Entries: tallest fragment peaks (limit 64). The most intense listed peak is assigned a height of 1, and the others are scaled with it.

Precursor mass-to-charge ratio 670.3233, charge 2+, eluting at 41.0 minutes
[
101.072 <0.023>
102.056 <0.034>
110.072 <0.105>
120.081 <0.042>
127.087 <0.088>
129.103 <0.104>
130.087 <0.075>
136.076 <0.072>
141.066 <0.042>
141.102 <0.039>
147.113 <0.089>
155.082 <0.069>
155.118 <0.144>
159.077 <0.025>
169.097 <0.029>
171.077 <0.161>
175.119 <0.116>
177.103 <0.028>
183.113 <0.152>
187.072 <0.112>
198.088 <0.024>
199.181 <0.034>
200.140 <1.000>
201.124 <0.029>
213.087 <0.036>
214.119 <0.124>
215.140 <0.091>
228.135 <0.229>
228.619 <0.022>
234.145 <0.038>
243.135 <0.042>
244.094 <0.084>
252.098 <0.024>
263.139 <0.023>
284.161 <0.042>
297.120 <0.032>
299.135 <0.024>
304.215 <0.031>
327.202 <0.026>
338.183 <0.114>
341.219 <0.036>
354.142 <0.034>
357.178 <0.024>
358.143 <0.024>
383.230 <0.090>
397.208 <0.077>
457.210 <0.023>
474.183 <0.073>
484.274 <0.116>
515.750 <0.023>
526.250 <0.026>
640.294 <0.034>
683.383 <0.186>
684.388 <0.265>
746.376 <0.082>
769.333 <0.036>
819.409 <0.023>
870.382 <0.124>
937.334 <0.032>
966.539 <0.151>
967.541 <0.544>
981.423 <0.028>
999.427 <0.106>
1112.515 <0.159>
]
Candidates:
#1 NILETENEYSK, 99%
Mods: none; Elemental formula: C57H90N14O23; Intensity explained: 39%; Backbone bonds with an ion: 9 of 10; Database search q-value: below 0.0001; From protein: Rho guanine nucleotide exchange factor 7 (ARHGEF7, Q14155); Taxon: Homo sapiens; Observed mass: 1338.632 Da; Specificity: one end was not made by the enzyme
Peaks accounted for:
[
101.072 <0.023> [unassigned]
102.056 <0.034> [imm. E]
110.072 <0.105> [unassigned]
120.081 <0.042> [unassigned]
127.087 <0.088> [unassigned]
129.103 <0.104> [y1-H2O]
130.087 <0.075> [y1-NH3]
136.076 <0.072> [imm. Y]
141.066 <0.042> [unassigned]
141.102 <0.039> [unassigned]
147.113 <0.089> [y1]
155.082 <0.069> [unassigned]
155.118 <0.144> [unassigned]
159.077 <0.025> [unassigned]
169.097 <0.029> [unassigned]
171.077 <0.161> [unassigned]
175.119 <0.116> [unassigned]
177.103 <0.028> [unassigned]
183.113 <0.152> [unassigned]
187.072 <0.112> [unassigned]
198.088 <0.024> [unassigned]
199.181 <0.034> [unassigned]
200.140 <1.000> [a2]
201.124 <0.029> [unassigned]
213.087 <0.036> [unassigned]
214.119 <0.124> [unassigned]
215.140 <0.091> [unassigned]
228.135 <0.229> [b2]
228.619 <0.022> [unassigned]
234.145 <0.038> [y2]
243.135 <0.042> [unassigned]
244.094 <0.084> [unassigned]
252.098 <0.024> [unassigned]
263.139 <0.023> [unassigned]
284.161 <0.042> [unassigned]
297.120 <0.032> [unassigned]
299.135 <0.024> [unassigned]
304.215 <0.031> [unassigned]
327.202 <0.026> [unassigned]
338.183 <0.114> [unassigned]
341.219 <0.036> [b3]
354.142 <0.034> [unassigned]
357.178 <0.024> [unassigned]
358.143 <0.024> [unassigned]
383.230 <0.090> [unassigned]
397.208 <0.077> [y3]
457.210 <0.023> [unassigned]
474.183 <0.073> [internal-ETEN]
484.274 <0.116> [unassigned]
515.750 <0.023> [unassigned]
526.250 <0.026> [y4]
640.294 <0.034> [y5]
683.383 <0.186> [unassigned]
684.388 <0.265> [unassigned]
746.376 <0.082> [unassigned]
769.333 <0.036> [y6]
819.409 <0.023> [unassigned]
870.382 <0.124> [y7]
937.334 <0.032> [unassigned]
966.539 <0.151> [unassigned]
967.541 <0.544> [unassigned]
981.423 <0.028> [y8-H2O]
999.427 <0.106> [y8]
1112.515 <0.159> [y9]
]

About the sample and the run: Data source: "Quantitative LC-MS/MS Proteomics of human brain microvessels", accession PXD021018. Sample species: Homo sapiens. Sample details: material: brain microvessels; extract: tryptic peptides (FASP). Protease: trypsin. MS/MS on Q Exactive HF, fragmentation by HCD.